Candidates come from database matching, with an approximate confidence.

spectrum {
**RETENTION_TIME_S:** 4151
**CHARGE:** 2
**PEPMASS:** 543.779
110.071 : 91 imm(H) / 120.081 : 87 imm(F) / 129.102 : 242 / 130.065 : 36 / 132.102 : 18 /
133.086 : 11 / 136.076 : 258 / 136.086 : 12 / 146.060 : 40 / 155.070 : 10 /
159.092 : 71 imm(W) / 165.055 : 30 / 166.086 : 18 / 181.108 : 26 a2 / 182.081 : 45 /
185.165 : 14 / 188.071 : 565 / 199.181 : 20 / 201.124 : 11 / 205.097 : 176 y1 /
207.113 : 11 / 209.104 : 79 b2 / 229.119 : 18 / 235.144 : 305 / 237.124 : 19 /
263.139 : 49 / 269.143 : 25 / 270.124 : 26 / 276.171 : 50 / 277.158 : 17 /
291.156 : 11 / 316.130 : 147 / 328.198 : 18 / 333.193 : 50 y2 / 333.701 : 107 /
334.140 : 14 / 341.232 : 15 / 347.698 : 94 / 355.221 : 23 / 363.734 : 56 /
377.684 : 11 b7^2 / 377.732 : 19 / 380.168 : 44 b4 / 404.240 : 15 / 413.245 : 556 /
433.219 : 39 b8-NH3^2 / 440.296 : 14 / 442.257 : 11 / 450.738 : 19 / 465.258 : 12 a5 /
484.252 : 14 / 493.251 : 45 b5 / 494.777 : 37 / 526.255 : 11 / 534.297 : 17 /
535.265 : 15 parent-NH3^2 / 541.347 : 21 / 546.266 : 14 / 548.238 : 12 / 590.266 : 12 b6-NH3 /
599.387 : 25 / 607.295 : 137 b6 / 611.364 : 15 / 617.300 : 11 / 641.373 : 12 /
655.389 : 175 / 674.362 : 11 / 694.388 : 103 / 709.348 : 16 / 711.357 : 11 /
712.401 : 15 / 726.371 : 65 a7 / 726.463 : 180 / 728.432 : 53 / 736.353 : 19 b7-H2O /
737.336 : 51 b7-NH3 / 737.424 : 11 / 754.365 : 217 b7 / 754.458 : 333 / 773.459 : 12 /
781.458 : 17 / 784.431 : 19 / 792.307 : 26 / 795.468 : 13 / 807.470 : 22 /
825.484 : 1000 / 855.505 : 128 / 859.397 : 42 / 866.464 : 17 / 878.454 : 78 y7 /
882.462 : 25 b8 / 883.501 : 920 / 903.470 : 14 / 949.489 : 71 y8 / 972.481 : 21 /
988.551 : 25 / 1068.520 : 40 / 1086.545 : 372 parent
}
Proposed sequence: HAGNINFKW, 99%
Modifications: none; Matched intensity: 22%; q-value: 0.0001; Precursor neutral mass: 1085.543 Da
Further peaks fit a co-eluting peptide: IARVTNVEW, charge 2, m/z 544.30; its peaks: y2 334.140, b3 341.232, b4 440.296, b5 541.347, b6 655.389, b7 754.458, b8 883.501, y7 903.470

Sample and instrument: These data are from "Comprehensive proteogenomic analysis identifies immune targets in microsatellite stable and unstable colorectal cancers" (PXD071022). The sample material stems from Homo sapiens. Sample details: material: primary tumor tissue (colon); clinical group: colorectal adenocarcinoma; extract: HLA class I peptides (W6/32 immunoprecipitation). Protease: none. Spectra from Orbitrap Ascend.